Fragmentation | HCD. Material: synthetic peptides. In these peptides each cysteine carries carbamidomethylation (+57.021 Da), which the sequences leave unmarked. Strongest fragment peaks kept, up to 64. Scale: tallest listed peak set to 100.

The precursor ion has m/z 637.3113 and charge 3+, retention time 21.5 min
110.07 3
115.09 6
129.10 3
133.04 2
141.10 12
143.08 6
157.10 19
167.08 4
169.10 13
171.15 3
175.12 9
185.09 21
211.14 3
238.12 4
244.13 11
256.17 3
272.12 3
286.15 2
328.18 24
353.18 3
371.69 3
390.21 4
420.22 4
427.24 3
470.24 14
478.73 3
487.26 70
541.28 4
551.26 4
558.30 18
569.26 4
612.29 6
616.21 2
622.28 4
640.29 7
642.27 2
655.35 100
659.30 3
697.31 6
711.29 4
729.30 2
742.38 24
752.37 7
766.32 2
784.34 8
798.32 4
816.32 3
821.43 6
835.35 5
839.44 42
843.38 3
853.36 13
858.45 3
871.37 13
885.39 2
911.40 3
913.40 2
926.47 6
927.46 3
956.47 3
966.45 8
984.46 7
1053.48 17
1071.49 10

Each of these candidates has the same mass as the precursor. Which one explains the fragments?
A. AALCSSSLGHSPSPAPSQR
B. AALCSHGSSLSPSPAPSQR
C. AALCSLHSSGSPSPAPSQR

The peptide is AALCSHGSSLSPSPAPSQR (B). Series b and y, matched ions: 16 for A, 20 for B and 16 for C.

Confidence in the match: 0.99
Ion assignments:
mz,ion
175.12,y1
390.21,y3
487.26,y4
244.13,y4^2
558.30,y5
655.35,y6
328.18,y6^2
742.38,y7
371.69,y7^2
839.44,y8
420.22,y8^2
926.47,y9
143.08,b2
256.17,b3
640.29,b6
697.31,b7
784.34,b8
871.37,b9
984.46,b10
1071.49,b11
286.15,y2-NH3
470.24,y4-NH3
541.28,y5-NH3
821.43,y8-H2O
622.28,b6-H2O
766.32,b8-H2O
853.36,b9-H2O
966.45,b10-H2O
1053.48,b11-H2O
115.09,a2
612.29,a6
843.38,a9
956.47,a10
141.10,int PA-CO
157.10,int SP-CO
167.08,int SP-H2O
169.10,int PA
185.09,int SP
272.12,int SPS
353.18,int PSPA
110.07,Imm-H
133.04,Imm-C(cam)